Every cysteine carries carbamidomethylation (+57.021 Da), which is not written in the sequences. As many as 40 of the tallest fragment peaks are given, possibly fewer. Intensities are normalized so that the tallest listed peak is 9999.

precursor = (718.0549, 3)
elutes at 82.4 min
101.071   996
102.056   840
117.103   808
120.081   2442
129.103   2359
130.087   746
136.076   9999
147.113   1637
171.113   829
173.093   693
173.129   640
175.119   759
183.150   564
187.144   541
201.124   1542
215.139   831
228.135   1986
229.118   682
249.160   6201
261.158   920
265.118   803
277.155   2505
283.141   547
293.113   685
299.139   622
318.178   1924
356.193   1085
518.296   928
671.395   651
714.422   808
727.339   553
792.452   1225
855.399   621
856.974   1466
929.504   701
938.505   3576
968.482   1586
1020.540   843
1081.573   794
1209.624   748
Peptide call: LYYEEILRPNFPVSIGNK
Assignment confidence: 99%
Mass error: +3.0 ppm | Bonds covered: 9 of 17 | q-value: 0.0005 | Source protein: Complement factor H-related protein C (Cfhr4, Q0KHD3) | Location: 38-55 | Organism: Mus musculus | Precursor neutral mass: 2151.143 Da
Marked peaks:
y1: 147.113
y2: 261.158
y3: 318.178
y5: 518.296
y7: 714.422
y12^2: 671.395
y14^2: 792.452
y15^2: 856.974
y16^2: 938.505
b2: 277.155
y1-18: 129.103
y1-17: 130.087
y16-18^2: 929.504
a2: 249.160
IG internal: 171.113
SI-28 internal: 173.129
SI internal: 201.124
YE-28 internal: 265.118
YE internal: 293.113
imm E: 102.056
imm F: 120.081
imm Y: 136.076
Probable second peptide in the scan: VQQLLQDFFNGK, 2+, precursor 718.88. Ions: b2 228.135, b3 356.193, y6 727.339, y7 855.399, y8 968.482, y9 1081.573, y10 1209.624

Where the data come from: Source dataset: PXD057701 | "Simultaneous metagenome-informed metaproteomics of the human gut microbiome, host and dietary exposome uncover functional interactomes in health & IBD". Organisms in this study: Homo sapiens and Mus musculus. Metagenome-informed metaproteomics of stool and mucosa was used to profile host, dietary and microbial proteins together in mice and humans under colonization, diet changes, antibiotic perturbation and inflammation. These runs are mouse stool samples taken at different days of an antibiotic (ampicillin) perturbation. The peptides result from digestion with trypsin. The fragmentation method was HCD.